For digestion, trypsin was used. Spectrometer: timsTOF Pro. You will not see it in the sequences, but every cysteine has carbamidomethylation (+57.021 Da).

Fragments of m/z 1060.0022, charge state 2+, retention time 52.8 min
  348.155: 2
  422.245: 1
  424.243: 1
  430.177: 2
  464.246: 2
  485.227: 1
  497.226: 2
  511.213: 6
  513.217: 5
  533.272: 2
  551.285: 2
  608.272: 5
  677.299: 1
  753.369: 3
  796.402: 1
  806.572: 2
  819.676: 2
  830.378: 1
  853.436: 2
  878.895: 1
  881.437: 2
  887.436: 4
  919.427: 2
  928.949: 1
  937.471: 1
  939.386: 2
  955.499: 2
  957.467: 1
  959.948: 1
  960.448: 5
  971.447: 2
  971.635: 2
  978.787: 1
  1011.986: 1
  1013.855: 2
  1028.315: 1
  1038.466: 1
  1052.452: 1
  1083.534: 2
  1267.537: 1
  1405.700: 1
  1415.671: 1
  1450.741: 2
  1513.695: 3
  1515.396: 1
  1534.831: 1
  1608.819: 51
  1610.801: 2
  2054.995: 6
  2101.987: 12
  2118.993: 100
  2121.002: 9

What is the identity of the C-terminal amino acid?
That is lysine (K).

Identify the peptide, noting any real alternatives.
VTM[Oxidation]YPPSM[Oxidation]VQTVTTEGFAK
Confidence: 99%
Alternatives: -

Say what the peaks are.
348.16: b3, 422.25: y4, 511.21: b4, 533.27: y5-H2O, 551.29: y5, 608.27: b5, 753.37: y7, 796.40: y15-NH3++, 939.39: b8, 959.95: y17++, 1038.47: b9, 1608.82: y15, 2118.99: parent

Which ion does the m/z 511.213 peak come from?
m/z 511.213 is assigned as b4, that is, the first 4 residues (VTMY), charge 1+.

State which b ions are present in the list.
b3, b4, b5, b8 and b9.